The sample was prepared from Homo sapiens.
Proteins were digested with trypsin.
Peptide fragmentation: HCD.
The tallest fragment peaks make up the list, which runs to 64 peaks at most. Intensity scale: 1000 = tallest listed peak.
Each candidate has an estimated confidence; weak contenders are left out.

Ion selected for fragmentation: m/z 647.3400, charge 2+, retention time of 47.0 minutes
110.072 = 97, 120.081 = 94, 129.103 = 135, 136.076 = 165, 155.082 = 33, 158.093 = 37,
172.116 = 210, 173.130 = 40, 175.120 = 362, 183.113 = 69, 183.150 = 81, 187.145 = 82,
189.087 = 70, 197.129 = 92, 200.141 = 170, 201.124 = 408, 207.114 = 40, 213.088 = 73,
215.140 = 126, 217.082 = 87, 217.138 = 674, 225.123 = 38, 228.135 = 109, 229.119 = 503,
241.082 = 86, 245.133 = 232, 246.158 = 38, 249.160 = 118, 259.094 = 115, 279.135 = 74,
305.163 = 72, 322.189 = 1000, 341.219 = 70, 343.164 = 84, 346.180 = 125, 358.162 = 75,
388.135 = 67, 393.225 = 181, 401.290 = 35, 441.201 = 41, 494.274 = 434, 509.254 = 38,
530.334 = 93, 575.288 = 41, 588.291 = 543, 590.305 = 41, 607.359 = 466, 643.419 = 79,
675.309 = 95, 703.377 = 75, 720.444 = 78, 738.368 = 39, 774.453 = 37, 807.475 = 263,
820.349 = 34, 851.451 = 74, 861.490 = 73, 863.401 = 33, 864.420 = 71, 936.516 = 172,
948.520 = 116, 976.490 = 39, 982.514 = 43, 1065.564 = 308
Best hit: VEQ(deam)ESLLTAFR [very strong]
Molecular formula: C57H92N14O20; Calculated mass: 1292.6612 Da; Matched intensity: 55%; From protein: Ataxin-10 (ATXN10, Q9UBB4); Protein positions: 123-133; Organism: Homo sapiens; Neutral mass: 1292.665 Da; Residues whose order the peaks leave open: V1-E2
Peak labels: 322.19 (y2), 229.12 (b2), 607.36 (y5), 494.27 (y4), 201.12 (a2), 175.12 (y1), 1065.56 (y9), 807.48 (y7), 393.23 (y3), 936.52 (y8), 215.14 (internal LT), 259.09 (internal EQ(deam)), 120.08 (Imm-F), 197.13 (internal LT-H2O), 217.08 (internal ES), 241.08 (internal EQ(deam)-H2O), 187.15 (internal LT-CO), 720.44 (y6), 358.16 (b3), 305.16 (y2-NH3), 189.09 (internal ES-CO), 388.14 (internal EQ(deam)E), 158.09 (y1-NH3)